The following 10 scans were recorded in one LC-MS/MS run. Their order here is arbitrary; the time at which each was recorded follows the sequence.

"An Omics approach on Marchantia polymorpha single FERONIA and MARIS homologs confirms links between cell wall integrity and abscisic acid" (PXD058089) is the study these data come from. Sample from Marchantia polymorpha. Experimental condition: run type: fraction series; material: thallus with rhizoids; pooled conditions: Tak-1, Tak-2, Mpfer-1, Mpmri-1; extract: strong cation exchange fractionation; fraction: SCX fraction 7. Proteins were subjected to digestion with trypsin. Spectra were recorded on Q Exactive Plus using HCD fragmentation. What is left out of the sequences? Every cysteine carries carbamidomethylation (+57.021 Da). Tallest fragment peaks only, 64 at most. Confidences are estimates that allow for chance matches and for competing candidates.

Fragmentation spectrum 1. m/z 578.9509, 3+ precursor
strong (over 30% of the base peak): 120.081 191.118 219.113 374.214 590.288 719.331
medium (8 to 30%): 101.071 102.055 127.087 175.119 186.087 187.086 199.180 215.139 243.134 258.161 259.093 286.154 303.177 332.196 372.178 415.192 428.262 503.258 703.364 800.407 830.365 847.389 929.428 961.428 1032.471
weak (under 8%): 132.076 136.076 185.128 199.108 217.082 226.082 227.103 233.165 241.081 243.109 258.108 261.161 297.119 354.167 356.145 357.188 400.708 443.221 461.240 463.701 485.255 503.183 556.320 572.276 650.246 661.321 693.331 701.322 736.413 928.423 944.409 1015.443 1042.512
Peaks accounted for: 175.119 y1, 303.177 y2, 374.214 y3, 503.258 y4, 719.331 y6, 847.389 y7, 961.428 y8, 1032.471 y9, 219.113 b2, 332.196 b3, 461.240 b4, 703.364 b6, 286.154 y2-17, 357.188 y3-17, 701.322 y6-18, 830.365 y7-17, 415.192 y7-18^2, 944.409 y8-17, 1015.443 y9-17, 572.276 b5-18, 191.118 a2, 185.128 int. IA, 186.087 int. AN, 215.139 int. LE-28, 217.082 int. ES, 233.165 int. FL-28, 241.081 int. EE-18, 243.109 int. NQ, 243.134 int. LE, 258.108 int. QE, 259.093 int. EE, 261.161 int. FL, 354.167 int. LEE-18, 372.178 int. LEE, 101.071 immonium Q, 102.055 immonium E, 120.081 immonium F
Best match: AFLEEIANQESEAQR
ID confidence: 0.99
Lower-ranked matches: none
Recorded at 75.6 min

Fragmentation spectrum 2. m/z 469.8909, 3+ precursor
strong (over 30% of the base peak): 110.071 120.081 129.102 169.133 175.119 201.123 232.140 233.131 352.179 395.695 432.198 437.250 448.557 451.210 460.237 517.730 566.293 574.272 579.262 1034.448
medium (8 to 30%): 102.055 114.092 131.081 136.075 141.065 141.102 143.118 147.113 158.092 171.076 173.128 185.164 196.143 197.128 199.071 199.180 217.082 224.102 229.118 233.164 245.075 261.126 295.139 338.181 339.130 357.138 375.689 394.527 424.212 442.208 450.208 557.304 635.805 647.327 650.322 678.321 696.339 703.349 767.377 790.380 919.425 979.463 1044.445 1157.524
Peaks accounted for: 175.119 y1, 338.181 y2, 437.250 y3, 566.293 y4, 703.349 y5, 352.179 y5^2, 790.380 y6, 395.695 y6^2, 919.425 y7, 1034.448 y8, 517.730 y8^2, 574.272 y9^2, 261.126 b2, 158.092 y1-17, 451.210 y7-18^2, 197.128 b2-64, 233.131 a2, 448.557 p-64^3, 199.071 int. ES-18, 201.123 int. ID-28, 217.082 int. ES, 229.118 int. ID, 245.075 int. DE, 102.055 immonium E, 110.071 immonium H, 136.075 immonium Y
Best match: M[+15.9949]IIDESHEVYR
ID confidence: 0.99
Lower-ranked matches: none
Recorded at 43.1 min

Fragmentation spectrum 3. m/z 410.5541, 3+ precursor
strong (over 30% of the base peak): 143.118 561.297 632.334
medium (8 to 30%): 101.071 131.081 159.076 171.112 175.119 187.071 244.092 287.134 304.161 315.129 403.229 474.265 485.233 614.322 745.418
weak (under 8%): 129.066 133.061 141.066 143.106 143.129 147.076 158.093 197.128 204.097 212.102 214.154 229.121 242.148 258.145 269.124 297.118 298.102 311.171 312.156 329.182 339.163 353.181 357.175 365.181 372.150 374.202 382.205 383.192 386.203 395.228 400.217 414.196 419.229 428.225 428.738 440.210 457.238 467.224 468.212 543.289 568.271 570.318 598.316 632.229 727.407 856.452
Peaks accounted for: 175.119 y1, 304.161 y2, 403.229 y3, 474.265 y4, 561.297 y5, 632.334 y6, 745.418 y7, 171.112 b2, 242.148 b3, 357.175 b4, 485.233 b5, 598.316 b6, 158.093 y1-17, 287.134 y2-17, 386.203 y3-17, 457.238 y4-17, 229.121 y4-17^2, 543.289 y5-18, 614.322 y6-18, 727.407 y7-18, 856.452 y8-17, 339.163 b4-18, 467.224 b5-18, 468.212 b5-17, 143.118 a2, 214.154 a3, 329.182 a4, 131.081 int. AS-28, 141.066 int. AS-18, 159.076 int. AS, 187.071 int. AD, 244.092 int. DQ, 258.145 int. SAV, 315.129 int. ADQ, 400.217 int. QIAS, 101.071 immonium Q
Best match: GIADQIASAVER
ID confidence: 0.99
Lower-ranked matches: none
Recorded at 79.6 min

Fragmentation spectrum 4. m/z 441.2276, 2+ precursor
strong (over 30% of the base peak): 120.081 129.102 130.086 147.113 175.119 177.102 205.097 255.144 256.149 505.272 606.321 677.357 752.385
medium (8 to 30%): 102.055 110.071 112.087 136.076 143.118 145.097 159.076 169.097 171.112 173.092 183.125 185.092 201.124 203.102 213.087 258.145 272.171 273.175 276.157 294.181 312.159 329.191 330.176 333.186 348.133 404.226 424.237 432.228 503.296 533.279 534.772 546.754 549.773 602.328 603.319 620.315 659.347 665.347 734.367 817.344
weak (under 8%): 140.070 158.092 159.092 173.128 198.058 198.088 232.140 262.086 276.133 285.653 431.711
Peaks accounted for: 175.119 y1, 333.186 y3, 404.226 y4, 505.272 y5, 606.321 y6, 677.357 y7, 205.097 b2, 276.133 b3, 158.092 y1-17, 659.347 y7-18, 330.176 y7-18^2, 177.102 a2, 112.087 immonium R-17, 120.081 immonium F
Best match: GFATTAASR
ID confidence: 0.99
Lower-ranked matches: none
Recorded at 22.2 min

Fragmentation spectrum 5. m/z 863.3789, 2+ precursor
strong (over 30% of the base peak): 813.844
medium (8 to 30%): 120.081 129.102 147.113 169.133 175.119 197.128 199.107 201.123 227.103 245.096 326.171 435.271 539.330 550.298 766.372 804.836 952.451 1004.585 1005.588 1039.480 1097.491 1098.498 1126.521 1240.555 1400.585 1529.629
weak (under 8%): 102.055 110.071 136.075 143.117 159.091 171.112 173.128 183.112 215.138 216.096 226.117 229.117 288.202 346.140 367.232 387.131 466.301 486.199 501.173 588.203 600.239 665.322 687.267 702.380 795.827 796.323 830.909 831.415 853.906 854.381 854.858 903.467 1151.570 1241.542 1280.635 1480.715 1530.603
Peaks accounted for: 175.119 y1, 288.202 y2, 435.271 y3, 550.298 y4, 665.322 y5, 766.372 y6, 952.451 y7, 1039.480 y8, 1126.521 y9, 1240.555 y10, 1400.585 y11, 1529.629 y12, 813.844 y13^2, 197.128 b2, 326.171 b3, 486.199 b4, 600.239 b5, 687.267 b6, 804.836 y13-18^2, 169.133 a2, 854.381 p-18^2, 854.858 p-17^2, 199.107 int. PE-28, 227.103 int. PE, 387.131 int. PEC, 501.173 int. PECN, 588.203 int. PECNS, 102.055 immonium E, 120.081 immonium F, 159.091 immonium W
Best match: VPECNSSWTDDFIR
ID confidence: 0.99
Lower-ranked matches: none
Recorded at 79.2 min

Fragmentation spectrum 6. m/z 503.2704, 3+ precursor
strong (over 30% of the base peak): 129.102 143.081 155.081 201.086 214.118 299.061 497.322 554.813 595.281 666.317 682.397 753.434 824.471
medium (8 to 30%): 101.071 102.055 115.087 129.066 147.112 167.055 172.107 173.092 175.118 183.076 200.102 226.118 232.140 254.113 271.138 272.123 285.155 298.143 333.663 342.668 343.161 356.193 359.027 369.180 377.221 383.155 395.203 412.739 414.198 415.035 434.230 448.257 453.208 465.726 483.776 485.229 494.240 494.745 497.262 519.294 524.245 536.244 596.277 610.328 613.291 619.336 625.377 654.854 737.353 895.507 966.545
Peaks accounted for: 147.112 y1, 497.322 y4, 625.377 y5, 682.397 y6, 753.434 y7, 377.221 y7^2, 824.471 y8, 412.739 y8^2, 895.507 y9, 448.257 y9^2, 966.545 y10, 483.776 y10^2, 519.294 y11^2, 554.813 y12^2, 619.336 y13^2, 654.854 y14^2, 200.102 b2, 271.138 b3, 613.291 b7, 129.102 y1-18, 610.328 y13-18^2, 183.076 b2-17, 254.113 b3-17, 383.155 b4-17, 453.208 b5-18, 524.245 b6-18, 595.281 b7-18, 666.317 b8-18, 737.353 b9-18, 101.071 a1, 172.107 a2, 497.262 p-18^3, 115.087 int. AA-28, 129.066 int. AG, 143.081 int. AA, 173.092 int. AE-28, 201.086 int. AE, 214.118 int. AAA, 226.118 int. QP, 272.123 int. AAE, 285.155 int. AAAA, 343.161 int. AAEA, 102.055 immonium E
Best match: QAAEAAAAAAGQPRPK
ID confidence: 0.99
Lower-ranked matches: none
Recorded at 26.4 min

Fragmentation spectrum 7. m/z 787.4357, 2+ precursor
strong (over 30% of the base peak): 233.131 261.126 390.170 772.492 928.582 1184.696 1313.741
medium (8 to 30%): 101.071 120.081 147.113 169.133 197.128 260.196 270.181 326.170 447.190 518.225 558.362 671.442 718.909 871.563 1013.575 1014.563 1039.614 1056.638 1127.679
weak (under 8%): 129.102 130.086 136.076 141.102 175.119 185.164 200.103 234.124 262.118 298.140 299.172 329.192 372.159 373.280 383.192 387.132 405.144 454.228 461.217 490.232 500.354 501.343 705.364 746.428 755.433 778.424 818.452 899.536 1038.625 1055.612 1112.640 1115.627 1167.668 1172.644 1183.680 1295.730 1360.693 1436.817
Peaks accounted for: 147.113 y1, 260.196 y2, 373.280 y3, 501.343 y4, 558.362 y5, 671.442 y6, 772.492 y7, 871.563 y8, 928.582 y9, 1056.638 y10, 1127.679 y11, 1184.696 y12, 1313.741 y13, 261.126 b2, 390.170 b3, 447.190 b4, 518.225 b5, 129.102 y1-18, 130.086 y1-17, 1038.625 y10-18, 1039.614 y10-17, 1167.668 y12-17, 1295.730 y13-18, 197.128 b2-64, 326.170 b3-64, 372.159 b3-18, 383.192 b4-64, 454.228 b5-64, 233.131 a2, 490.232 a5, 755.433 p-64^2, 778.424 p-18^2, 200.103 int. AQ, 299.172 int. LGQ, 101.071 immonium Q
Best match: M[+15.9949]IEGAQGVTLGQLLK
ID confidence: 0.99
Lower-ranked matches: none
Recorded at 82.3 min

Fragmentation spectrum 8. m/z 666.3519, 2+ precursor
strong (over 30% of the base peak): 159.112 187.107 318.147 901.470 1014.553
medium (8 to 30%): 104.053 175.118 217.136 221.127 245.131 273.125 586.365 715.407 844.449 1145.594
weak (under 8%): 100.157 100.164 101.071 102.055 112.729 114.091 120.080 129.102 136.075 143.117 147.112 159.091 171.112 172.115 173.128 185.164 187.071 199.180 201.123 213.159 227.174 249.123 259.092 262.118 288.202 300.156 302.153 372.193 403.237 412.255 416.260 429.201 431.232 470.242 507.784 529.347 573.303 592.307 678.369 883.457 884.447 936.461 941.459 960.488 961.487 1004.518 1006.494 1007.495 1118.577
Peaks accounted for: 175.118 y1, 288.202 y2, 416.260 y3, 529.347 y4, 586.365 y5, 715.407 y6, 844.449 y7, 901.470 y8, 1014.553 y9, 507.784 y9^2, 1145.594 y10, 573.303 y10^2, 187.107 b2, 318.147 b3, 431.232 b4, 883.457 y8-18, 884.447 y8-17, 470.242 b5-18, 159.112 a2, 403.237 a4, 143.117 int. LG-28, 171.112 int. LG, 187.071 int. GE, 217.136 int. ML-28, 245.131 int. ML, 259.092 int. EE, 300.156 int. LGE, 302.153 int. MLG, 412.255 int. GLQL, 101.071 immonium Q, 102.055 immonium E, 104.053 immonium M
Best match: SVMLGEEGLQLR
ID confidence: 0.99
Lower-ranked matches: none
Recorded at 76.5 min

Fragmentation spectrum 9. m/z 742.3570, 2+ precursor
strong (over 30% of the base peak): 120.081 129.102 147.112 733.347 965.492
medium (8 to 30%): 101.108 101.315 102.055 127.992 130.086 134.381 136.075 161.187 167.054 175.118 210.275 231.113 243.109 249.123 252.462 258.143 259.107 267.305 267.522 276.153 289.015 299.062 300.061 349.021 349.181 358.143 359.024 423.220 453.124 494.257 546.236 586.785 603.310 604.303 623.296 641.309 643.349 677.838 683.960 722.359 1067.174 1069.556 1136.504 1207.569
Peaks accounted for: 147.112 y1, 276.153 y2, 423.220 y3, 494.257 y4, 623.296 y5, 722.359 y6, 965.492 y8, 1207.569 y10, 604.303 y10^2, 677.838 y11^2, 129.102 y1-18, 130.086 y1-17, 258.143 y2-18, 259.107 b2-18, 102.055 a1, 249.123 a2, 733.347 p-18^2, 243.109 int. NQ, 101.108 immonium K, 120.081 immonium F
Best match: EFNQDKVEAFEK
ID confidence: 0.99
Lower-ranked matches: none
Recorded at 49.5 min

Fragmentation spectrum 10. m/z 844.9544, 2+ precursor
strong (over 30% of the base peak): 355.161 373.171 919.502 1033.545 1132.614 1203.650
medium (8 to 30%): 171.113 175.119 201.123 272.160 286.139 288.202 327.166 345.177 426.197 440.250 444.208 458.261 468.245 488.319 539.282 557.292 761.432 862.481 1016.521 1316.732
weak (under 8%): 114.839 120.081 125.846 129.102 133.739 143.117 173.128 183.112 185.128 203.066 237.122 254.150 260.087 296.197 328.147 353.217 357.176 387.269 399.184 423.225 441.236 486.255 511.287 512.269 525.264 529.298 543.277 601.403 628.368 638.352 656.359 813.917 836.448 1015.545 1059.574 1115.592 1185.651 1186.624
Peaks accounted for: 175.119 y1, 288.202 y2, 387.269 y3, 488.319 y4, 601.403 y5, 761.432 y6, 862.481 y7, 919.502 y8, 1033.545 y9, 1132.614 y10, 1203.650 y11, 1316.732 y12, 171.113 b2, 286.139 b3, 373.171 b4, 486.255 b5, 557.292 b6, 656.359 b7, 1016.521 y9-17, 1115.592 y10-17, 1186.624 y11-17, 355.161 b4-18, 468.245 b5-18, 539.282 b6-18, 638.352 b7-18, 143.117 a2, 345.177 a4, 458.261 a5, 529.298 a6, 628.368 a7, 173.128 int. SI-28, 183.112 int. SI-18, 185.128 int. IA, 201.123 int. SI, 203.066 int. DS, 254.150 int. SIA-18, 260.087 int. GDS, 272.160 int. SIA
Best match: LGDSIAVNGTCLTVIR
ID confidence: 0.99
Lower-ranked matches: none
Recorded at 80.5 min